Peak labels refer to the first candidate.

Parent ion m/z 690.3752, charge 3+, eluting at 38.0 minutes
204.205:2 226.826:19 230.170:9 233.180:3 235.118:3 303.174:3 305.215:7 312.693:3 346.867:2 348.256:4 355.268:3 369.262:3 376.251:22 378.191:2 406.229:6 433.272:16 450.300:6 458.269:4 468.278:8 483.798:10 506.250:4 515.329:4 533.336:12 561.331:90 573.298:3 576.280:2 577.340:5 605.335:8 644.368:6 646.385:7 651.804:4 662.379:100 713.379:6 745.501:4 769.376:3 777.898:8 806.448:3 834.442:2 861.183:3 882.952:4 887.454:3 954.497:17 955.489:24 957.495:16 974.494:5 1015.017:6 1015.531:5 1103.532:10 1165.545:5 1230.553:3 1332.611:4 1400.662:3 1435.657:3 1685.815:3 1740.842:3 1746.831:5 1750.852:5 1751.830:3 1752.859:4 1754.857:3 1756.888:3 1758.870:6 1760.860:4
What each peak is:
b3^2: 483.798
y9: 1103.532
b8^2: 777.898
whole tag: 305.215
b7^2: 713.379
y5: 644.368
y8: 974.494
y11: 1332.611
y4: 515.329
b1^2: 369.262
y2: 303.174
y7: 887.454
b8-17^2: 769.376
b9^2: 834.442
Peptide call: [TMTpro]-K[TMTpro]NDESNEEIVQR
P(correct): 90%
Formula: C74[13C]14H147N21[15N]4O31 | Calculated mass: 2068.1046 Da | Mass error: -0.4 ppm | Matched intensity: 13% | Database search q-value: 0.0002 | Source protein: Uncharacterized protein (Bd2766, Q6MJK9)

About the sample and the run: The sample was prepared from Bdellovibrio bacteriovorus HD100. The sample: strain: HD100 and K-12 MG1655; material: cell pellet; genotype: wild type; medium: Ca/HEPES buffer. Protein digestion was performed with trypsin. MS/MS acquired on Orbitrap Fusion Lumos.